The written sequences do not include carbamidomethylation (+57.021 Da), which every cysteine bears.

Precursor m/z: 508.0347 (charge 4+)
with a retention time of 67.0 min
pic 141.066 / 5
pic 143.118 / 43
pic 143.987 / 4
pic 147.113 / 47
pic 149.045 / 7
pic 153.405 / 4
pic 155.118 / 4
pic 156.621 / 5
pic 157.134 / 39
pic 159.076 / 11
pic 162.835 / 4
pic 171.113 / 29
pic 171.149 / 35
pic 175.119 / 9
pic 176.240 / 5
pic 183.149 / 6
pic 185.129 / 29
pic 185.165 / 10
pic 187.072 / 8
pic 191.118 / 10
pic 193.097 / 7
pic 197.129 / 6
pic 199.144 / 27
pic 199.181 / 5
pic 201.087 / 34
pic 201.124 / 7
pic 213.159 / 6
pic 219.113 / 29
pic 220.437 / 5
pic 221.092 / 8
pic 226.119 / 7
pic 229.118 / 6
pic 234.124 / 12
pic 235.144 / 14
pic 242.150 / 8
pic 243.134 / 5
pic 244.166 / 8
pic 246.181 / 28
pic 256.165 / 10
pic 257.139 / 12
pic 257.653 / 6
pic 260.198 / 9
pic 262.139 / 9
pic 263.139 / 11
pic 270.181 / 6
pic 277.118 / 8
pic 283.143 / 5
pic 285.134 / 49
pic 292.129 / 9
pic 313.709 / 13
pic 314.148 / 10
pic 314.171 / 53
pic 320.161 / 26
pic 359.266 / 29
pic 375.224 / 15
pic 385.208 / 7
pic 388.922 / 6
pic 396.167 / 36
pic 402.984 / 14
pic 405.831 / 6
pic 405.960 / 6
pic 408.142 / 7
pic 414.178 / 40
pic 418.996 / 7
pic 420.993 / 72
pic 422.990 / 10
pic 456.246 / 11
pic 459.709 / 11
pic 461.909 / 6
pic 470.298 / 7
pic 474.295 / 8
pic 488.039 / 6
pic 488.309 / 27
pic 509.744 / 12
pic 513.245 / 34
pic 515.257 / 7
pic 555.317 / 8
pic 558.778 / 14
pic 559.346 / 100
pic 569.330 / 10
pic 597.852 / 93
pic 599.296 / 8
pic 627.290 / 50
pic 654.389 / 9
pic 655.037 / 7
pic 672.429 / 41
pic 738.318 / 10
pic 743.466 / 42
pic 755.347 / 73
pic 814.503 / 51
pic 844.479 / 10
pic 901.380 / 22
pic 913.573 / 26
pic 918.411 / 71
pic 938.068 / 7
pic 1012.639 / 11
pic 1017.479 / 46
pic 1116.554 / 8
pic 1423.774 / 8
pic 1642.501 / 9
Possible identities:
#1 HFEVNAGYVVVAALAELVK (prob. 0.99)
Molecular formula: C95H149N23O26; Precursor mass error: +2.6 ppm; Share of listed intensity explained: 71%; Bond coverage: 16 of 18; Organism: Aliivibrio salmonicida; Residues whose order the peaks leave open: H1-F2, A6-G7
Annotated peaks:
* 143.118 = int. VA-CO
* 147.113 = y1
* 157.134 = int. AL-CO
* 171.113 = int. VA
* 171.149 = int. VV-CO
* 185.129 = int. AL
* 185.165 = int. LV-CO
* 193.097 = int. GY-CO
* 199.144 = int. VV
* 201.087 = int. AE
* 201.124 = int. EV-CO
* 213.159 = int. LV
* 221.092 = int. GY
* 229.118 = int. EV
* 235.144 = int. YV-CO
* 242.150 = int. VAA
* 243.134 = int. EL
* 246.181 = y2
* 256.165 = int. AAL
* 257.139 = a2
* 263.139 = int. YV
* 270.181 = int. VVA
* 277.118 = int. FE
* 285.134 = b2
* 292.129 = int. AGY
* 314.148 = b5 2+
* 314.171 = int. LAE
* 320.161 = int. GYV
* 359.266 = y3
* 385.208 = int. ALAE
* 396.167 = b3-H2O
* 414.178 = b3
* 459.709 = b8 2+
* 470.298 = y4-H2O
* 488.309 = y4
* 513.245 = b4
* 558.778 = b10 2+
* 559.346 = y5
* 599.296 = a5
* 627.290 = b5
* 672.429 = y6
* 738.318 = b7-NH3
* 743.466 = y7
* 755.347 = b7
* 814.503 = y8
* 901.380 = b8-NH3
* 913.573 = y9
* 918.411 = b8
* 1012.639 = y10
* 1017.479 = b9
* 1116.554 = b10

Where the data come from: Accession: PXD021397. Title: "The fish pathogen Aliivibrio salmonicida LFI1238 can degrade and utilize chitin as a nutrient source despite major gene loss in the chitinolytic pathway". Species sampled: Aliivibrio salmonicida LFI1238. Sample details: strain: LFI1238; medium: minimal medium with 1% beta-chitin as sole carbon source; time: mid-exponential phase. Cleaved with trypsin. MS2 spectra: HCD, acquired on Q Exactive.